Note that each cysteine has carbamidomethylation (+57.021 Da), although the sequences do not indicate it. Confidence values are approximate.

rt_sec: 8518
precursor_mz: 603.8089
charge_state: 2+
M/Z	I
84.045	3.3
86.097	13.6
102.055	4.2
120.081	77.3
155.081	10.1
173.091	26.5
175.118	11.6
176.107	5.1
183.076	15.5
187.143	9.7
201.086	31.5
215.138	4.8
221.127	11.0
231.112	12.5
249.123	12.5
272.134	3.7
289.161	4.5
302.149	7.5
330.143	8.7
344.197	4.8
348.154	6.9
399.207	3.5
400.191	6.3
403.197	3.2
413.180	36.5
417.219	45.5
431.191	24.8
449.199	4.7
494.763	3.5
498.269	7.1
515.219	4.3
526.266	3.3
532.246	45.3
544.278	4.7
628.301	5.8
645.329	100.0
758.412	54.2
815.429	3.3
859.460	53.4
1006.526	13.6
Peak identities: 175.118 [y1+] | 289.161 [y2+] | 417.219 [y3+] | 532.246 [y4+] | 645.329 [y5+] | 758.412 [y6+] | 859.460 [y7+] | 1006.526 [y8+] | 201.086 [b2+] | 348.154 [b3+] | 449.199 [b4+] | 272.134 [y2-NH3+] | 399.207 [y3-H2O+] | 400.191 [y3-NH3+] | 515.219 [y4-NH3+] | 628.301 [y5-NH3+] | 494.763 [y8-H2O++] | 183.076 [b2-H2O+] | 330.143 [b3-H2O+] | 431.191 [b4-H2O+] | 544.278 [b5-H2O+] | 102.055 [a1+] | 173.091 [a2+] | 187.143 [int. TI-CO] | 215.138 [int. TI] | 221.127 [int. FT-CO] | 231.112 [int. FT-H2O] | 249.123 [int. FT] | 84.045 [imm(E-H2O)] | 86.097 [imm(L/I)] | 120.081 [imm(F)]
Sequences that fit:
  EAFTIIDQNR (prob. 99%)
Modified residues: none; Chemical formula: C52H83N15O18; Calculated monoisotopic mass: 1205.6041 Da; Intensity explained: 89%; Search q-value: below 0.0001; Neutral mass: 1205.603 Da

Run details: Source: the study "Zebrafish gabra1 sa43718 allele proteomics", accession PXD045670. Origin (species): Danio rerio. Conditions of this sample: material: whole brain homogenate. Proteins were subjected to digestion with trypsin. Mass spectrometer used: Q Exactive.